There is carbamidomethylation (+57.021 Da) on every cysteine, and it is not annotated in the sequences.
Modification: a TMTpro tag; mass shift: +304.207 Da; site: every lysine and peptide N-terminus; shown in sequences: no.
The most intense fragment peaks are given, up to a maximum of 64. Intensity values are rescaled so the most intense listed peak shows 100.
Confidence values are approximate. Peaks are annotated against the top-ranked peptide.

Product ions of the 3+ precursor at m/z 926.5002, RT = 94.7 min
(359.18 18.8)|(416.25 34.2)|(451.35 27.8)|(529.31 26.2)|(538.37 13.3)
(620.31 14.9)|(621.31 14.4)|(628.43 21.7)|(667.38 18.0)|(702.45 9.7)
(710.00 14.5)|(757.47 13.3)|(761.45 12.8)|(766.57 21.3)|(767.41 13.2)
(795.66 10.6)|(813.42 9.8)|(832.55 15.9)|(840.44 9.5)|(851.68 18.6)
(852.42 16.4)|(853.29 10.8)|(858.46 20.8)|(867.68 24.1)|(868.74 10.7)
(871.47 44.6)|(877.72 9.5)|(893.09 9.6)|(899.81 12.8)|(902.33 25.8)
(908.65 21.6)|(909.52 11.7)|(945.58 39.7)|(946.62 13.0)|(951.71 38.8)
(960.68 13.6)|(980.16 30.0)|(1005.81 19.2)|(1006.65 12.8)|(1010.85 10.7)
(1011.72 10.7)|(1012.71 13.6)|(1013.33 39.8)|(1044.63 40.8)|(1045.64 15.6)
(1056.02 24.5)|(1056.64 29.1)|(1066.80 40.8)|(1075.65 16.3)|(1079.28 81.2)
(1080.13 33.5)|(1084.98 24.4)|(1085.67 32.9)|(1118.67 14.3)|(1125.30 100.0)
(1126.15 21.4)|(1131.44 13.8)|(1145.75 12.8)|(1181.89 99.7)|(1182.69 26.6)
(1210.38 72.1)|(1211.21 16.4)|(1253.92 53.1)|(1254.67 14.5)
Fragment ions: y3 at 359.18, y4 at 416.25, y5 at 529.31, y6 at 628.43, y7 at 757.47, y8 at 858.46, b6 at 761.45, b7 at 832.55, b8 at 945.58, b10 at 1145.75, b13^2 at 710.00, b14^2 at 766.57, b18^2 at 960.68, b20^2 at 1075.65, b21^2 at 1125.30, b22^2 at 1181.89, b23^2 at 1210.38, b24^2 at 1253.92, y8-H2O at 840.44, b18-H2O^2 at 951.71, b20-H2O^2 at 1066.80, b16^2 or y17^2 at 867.68, y10 or b9 at 1044.63, b8 isotope at 946.62
Suggested sequence: GGGTALAIVTSGELDSSVTEVLGSPR
Confidence in the match: 0.90
Chemical formula: C112[13C]7H202N30[15N]2O43
Monoisotopic mass: 2776.4779 Da
Share of listed intensity explained: 49%
Cleavages seen: 13 of 25
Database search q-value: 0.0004
Residues whose order the peaks leave open: G1-L6, V9-T10, S11-E13, D15-V18, P25-R26

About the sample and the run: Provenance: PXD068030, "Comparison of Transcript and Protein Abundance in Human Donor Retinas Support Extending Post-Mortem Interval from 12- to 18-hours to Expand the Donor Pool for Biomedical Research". The origin of the sample is Homo sapiens. Experimental condition: material: retina (macular punch inferior to fovea); mixed in multiplex: post-mortem interval 12 h and 18 h, 7 donors; fraction: high pH fraction 26% acetonitrile. The proteins had been digested by trypsin. Instrument used: Orbitrap Eclipse. Fragmentation used: CID. The fragment scans are low resolution (about ±0.5 m/z).